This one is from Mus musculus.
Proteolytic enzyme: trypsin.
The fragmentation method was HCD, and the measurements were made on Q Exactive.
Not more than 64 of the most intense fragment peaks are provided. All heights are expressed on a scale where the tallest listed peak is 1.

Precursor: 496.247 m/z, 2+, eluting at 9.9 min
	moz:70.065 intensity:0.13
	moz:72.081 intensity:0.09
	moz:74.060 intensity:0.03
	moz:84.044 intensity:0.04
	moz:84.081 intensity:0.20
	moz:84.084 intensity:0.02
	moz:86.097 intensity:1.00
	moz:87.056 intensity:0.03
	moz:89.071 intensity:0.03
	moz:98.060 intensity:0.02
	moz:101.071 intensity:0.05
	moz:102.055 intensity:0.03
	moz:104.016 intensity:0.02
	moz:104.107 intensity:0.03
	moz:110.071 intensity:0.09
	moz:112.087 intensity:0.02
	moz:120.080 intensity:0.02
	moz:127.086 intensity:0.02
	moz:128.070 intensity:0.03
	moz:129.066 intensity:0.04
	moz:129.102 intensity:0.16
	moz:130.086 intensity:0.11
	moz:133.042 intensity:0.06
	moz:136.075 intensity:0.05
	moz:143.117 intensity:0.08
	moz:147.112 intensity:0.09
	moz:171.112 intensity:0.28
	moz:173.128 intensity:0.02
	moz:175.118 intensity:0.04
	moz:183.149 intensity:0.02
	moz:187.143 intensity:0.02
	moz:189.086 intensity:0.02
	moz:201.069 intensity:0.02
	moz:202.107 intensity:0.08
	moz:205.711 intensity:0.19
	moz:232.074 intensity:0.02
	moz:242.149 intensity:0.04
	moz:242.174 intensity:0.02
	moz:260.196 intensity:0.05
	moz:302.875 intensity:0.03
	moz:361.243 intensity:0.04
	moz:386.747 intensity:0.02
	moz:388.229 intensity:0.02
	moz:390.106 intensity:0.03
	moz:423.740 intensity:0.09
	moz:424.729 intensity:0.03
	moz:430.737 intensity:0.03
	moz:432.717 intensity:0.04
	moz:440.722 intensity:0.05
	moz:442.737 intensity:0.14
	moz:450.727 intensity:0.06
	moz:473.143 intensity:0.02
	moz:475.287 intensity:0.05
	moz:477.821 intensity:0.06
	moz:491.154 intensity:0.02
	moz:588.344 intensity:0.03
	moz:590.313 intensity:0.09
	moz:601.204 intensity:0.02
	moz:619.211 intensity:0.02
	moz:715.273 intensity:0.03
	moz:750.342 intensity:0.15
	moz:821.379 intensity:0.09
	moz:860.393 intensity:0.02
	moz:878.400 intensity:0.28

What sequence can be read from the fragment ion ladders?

From precursor m/z 496.247 and charge 2+, the neutral mass comes to 990.479 Da.

y ladder from the C-terminus, baseline water + proton = 19.018:
y1 147.112: +128.094 = K
y2 260.196: +113.084 = L/I
y3 361.243: +101.047 = T
y5 590.313: +229.070 = tentatively D + N, order unknown
y6 750.342: +160.029 = C(+57.02)
y7 821.379: +71.037 = A
y8 878.400: +57.021 = G
From the final y ion to the full peptide (MH+): 113.09 = L/I

b series | from N-terminus | start H+ (1.007):
b2 171.112: +170.105 = tentatively A + V, or G + L/I, order unknown
b3 242.149: +71.037 = A

Combined: LGAC[Carbamidomethyl][gap 229.070]TLK. These steps give only the mass of each gap. L stands for leucine or isoleucine, which have the same mass.

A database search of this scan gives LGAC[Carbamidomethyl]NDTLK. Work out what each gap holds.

ND accounts for the 229.070 gap (calc. 229.070).
Total: 990.480 Da calculated, 990.479 Da from the precursor.

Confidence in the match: 98%
Ions assigned: [(74.060, "imm(T)"), (84.081, "imm(K-NH3)"), (86.097, "imm(L/I)"), (87.056, "imm(N)"), (101.071, "internal GA-CO"), (129.066, "internal GA"), (129.102, "y1-H2O"), (130.086, "y1-NH3"), (133.042, "imm(C(cam))"), (143.117, "a2"), (147.112, "y1"), (171.112, "b2"), (232.074, "internal AC[Carbamidomethyl]"), (242.149, "b3"), (260.196, "y2"), (361.243, "y3"), (390.106, "internal C[Carbamidomethyl]ND"), (491.154, "internal C[Carbamidomethyl]NDT"), (590.313, "y5"), (715.273, "b7-NH3"), (750.342, "y6"), (821.379, "y7"), (860.393, "y8-H2O"), (878.400, "y8")]